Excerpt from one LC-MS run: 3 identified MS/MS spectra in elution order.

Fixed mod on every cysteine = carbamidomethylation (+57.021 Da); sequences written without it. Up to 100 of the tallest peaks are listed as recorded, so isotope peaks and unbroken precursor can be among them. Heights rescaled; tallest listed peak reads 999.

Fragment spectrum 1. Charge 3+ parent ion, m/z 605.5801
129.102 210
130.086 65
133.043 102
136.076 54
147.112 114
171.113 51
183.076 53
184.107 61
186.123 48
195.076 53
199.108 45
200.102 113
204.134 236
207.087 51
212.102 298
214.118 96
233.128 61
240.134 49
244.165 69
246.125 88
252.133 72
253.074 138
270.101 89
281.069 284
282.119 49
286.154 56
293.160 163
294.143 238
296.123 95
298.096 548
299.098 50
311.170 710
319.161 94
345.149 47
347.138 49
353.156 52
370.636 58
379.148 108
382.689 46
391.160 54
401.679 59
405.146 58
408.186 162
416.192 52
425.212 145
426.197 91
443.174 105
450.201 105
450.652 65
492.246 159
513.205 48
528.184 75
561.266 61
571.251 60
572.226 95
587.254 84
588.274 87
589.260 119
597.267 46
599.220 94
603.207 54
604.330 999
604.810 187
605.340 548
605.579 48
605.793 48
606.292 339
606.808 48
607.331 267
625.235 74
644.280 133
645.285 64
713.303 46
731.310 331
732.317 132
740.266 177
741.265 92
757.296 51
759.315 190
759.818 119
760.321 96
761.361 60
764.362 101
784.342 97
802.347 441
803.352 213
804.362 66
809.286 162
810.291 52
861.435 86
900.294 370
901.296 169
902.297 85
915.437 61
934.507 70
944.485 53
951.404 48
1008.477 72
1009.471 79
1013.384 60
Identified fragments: [(298.096, "b(2)+"), (802.347, "y(8)+"), (900.294, "b(7)+"), (731.310, "y(7)+"), (204.134, "y(2)+"), (803.352, "y(8)+ isotope"), (129.102, "y(1)-H2O+"), (759.315, "y(14)++"), (740.266, "b(6)+"), (901.296, "b(7)+ isotope"), (644.280, "y(6)+"), (732.317, "y(7)+ isotope"), (759.818, "y(14)++ isotope"), (147.112, "y(1)+"), (450.201, "y(4)+"), (443.174, "internal-PTED"), (133.043, "a(1)+"), (784.342, "y(8)-H2O+"), (760.321, "y(14)++ 2nd isotope"), (319.161, "y(3)+"), (741.265, "b(6)+ isotope"), (270.101, "a(2)+"), (902.297, "b(7)+ 2nd isotope"), (587.254, "y(5)+"), (625.235, "b(5)+"), (804.362, "y(8)+ 2nd isotope"), (450.652, "b(7)++"), (130.086, "y(1)-NH3+"), (645.285, "y(6)+ isotope"), (915.437, "y(9)+"), (1013.384, "b(8)+"), (401.679, "y(8)++"), (370.636, "b(6)++"), (603.207, "internal-PTEDC"), (353.156, "internal-ASGH"), (299.098, "b(2)+ isotope"), (282.119, "internal-SGH"), (605.579, "p+++"), (186.123, "y(2)-H2O+"), (713.303, "y(7)-H2O+")]
Suggested sequence: CHPTEDCIASGHMDGK (confidence 0.99)
Mods: only the fixed ones | Intensity explained: 40%

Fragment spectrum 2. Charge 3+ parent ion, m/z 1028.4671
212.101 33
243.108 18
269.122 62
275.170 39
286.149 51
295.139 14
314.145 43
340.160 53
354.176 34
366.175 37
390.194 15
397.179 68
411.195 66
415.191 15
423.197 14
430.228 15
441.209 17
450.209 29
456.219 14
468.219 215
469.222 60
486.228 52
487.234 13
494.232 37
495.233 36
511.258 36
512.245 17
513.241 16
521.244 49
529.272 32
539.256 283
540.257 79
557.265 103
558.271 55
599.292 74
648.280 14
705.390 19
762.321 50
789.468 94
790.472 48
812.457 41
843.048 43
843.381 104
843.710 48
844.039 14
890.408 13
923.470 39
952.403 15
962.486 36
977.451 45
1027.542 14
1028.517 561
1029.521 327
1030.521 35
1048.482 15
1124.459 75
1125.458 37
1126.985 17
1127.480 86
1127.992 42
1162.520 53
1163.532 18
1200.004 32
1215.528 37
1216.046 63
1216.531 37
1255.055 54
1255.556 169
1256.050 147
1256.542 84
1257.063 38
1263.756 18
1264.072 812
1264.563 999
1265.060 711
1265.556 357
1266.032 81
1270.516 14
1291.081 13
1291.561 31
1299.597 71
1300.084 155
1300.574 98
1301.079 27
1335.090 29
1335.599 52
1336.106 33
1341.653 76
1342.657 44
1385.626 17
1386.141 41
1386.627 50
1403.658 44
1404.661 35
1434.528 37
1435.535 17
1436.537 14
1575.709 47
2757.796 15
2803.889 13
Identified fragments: [(1264.563, "y(25)++ isotope"), (1264.072, "y(25)++"), (1265.060, "y(25)++ 2nd isotope"), (1265.556, "y(25)++ 3rd isotope"), (539.256, "b(8)-H2O+"), (468.219, "b(7)-H2O+"), (1255.556, "y(25)-NH3++"), (1256.050, "y(25)-NH3++ isotope"), (557.265, "b(8)+"), (1256.542, "y(25)-NH3++ 2nd isotope"), (540.257, "b(8)-H2O+ isotope"), (1299.597, "y(26)++"), (397.179, "b(6)-H2O+"), (469.222, "b(7)-H2O+ isotope"), (558.271, "b(8)+ isotope"), (1255.055, "y(25)-H2O++"), (1162.520, "y(11)+"), (486.228, "b(7)+"), (1335.599, "y(27)++ isotope"), (286.149, "a(5)+"), (762.321, "y(7)+"), (1575.709, "y(15)+"), (977.451, "y(9)+"), (1403.658, "y(13)+"), (314.145, "b(5)+"), (275.170, "y(3)+"), (1215.528, "y(24)++"), (1404.661, "y(13)+ isotope"), (1336.106, "y(27)++ 2nd isotope"), (529.272, "a(8)+"), (1291.561, "b(16)-NH3+"), (1335.090, "y(27)++"), (243.108, "b(4)+"), (1163.532, "y(11)+ isotope"), (1385.626, "y(28)++"), (390.194, "y(4)+"), (415.191, "b(6)+"), (1048.482, "y(10)+"), (648.280, "y(6)+"), (487.234, "b(7)+ isotope"), (890.408, "y(8)+"), (1291.081, "y(26)-NH3++")]
Suggested sequence: GAGGATAAPPSGNQNGAEGDQINASKNEEDAGK (confidence 0.99)
Mods: none | Intensity explained: 61%

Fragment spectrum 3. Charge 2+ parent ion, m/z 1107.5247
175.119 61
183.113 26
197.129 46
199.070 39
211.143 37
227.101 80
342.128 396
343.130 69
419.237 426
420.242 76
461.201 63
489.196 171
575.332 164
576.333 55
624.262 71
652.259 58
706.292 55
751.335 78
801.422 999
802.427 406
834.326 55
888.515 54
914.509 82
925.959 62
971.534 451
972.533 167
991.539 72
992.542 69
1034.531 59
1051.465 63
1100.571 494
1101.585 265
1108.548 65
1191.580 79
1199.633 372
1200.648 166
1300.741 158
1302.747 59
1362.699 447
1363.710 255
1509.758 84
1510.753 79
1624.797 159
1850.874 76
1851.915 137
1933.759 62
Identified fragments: [(801.422, "y(7)+"), (1100.571, "y(10)+"), (971.534, "y(9)+"), (1362.699, "y(12)+"), (419.237, "y(3)+"), (802.427, "y(7)+ isotope"), (342.128, "internal-PED"), (1199.633, "y(11)+"), (1363.710, "y(12)+ isotope"), (489.196, "internal-FPED"), (972.533, "y(9)+ isotope"), (575.332, "y(5)+"), (1624.797, "y(14)+"), (1509.758, "y(13)+"), (914.509, "y(8)+"), (227.101, "internal-PE"), (1510.753, "y(13)+ isotope"), (420.242, "y(3)+ isotope"), (1850.874, "y(16)+"), (343.130, "internal-PED isotope"), (461.201, "b(4)+"), (925.959, "y(16)++"), (175.119, "y(1)+"), (652.259, "internal-PEDFY"), (576.333, "y(5)+ isotope"), (834.326, "b(7)-H2O+"), (197.129, "internal-VP"), (199.070, "b(2)-H2O+"), (211.143, "internal-LP")]
Suggested sequence: ESFPEDFYVEGLPEGVPFR (confidence 0.99)
Mods: none | Intensity explained: 79%

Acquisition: The sample comes from Homo sapiens. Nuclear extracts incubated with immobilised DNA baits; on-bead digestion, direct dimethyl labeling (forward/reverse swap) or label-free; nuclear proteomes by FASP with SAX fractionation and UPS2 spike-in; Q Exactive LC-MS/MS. The sample: strain: K562; treatment: none (nuclear proteome); extract: nuclear extract, FASP digest; method: label-free, UPS2 spike-in. Spectra were acquired by HCD fragmentation.